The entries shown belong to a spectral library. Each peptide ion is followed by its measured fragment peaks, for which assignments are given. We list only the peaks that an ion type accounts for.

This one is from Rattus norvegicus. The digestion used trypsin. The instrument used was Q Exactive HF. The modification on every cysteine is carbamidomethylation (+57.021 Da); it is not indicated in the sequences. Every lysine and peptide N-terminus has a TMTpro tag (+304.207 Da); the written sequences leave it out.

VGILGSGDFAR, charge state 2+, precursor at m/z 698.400
1395.792(1.000) <p+>
393.225(0.303) <y3+>
992.516(0.223) <y10+>
1003.575(0.145) <b8+>
175.119(0.144) <y1+>
404.283(0.112) <b1+>
574.388(0.097) <b3+>
120.081(0.090) <imm F>
822.410(0.078) <y8+>
687.473(0.076) <b4+>
461.304(0.069) <b2+>
376.288(0.066) <a1+>
305.214(0.065) <tag ion>
709.327(0.057) <y7+>
546.393(0.030) <a3+>
744.495(0.030) <b5+>
229.129(0.027) <y2-NH3+>
935.494(0.027) <y9+>
158.092(0.026) <y1-NH3+>
831.529(0.021) <b6+>
692.300(0.021) <y7-NH3+>
317.109(0.019) <int. GSGD>
246.156(0.019) <y2+>
689.393(0.019) <p-H2O++>
376.198(0.019) <y3-NH3+>
Estimated probability: 99%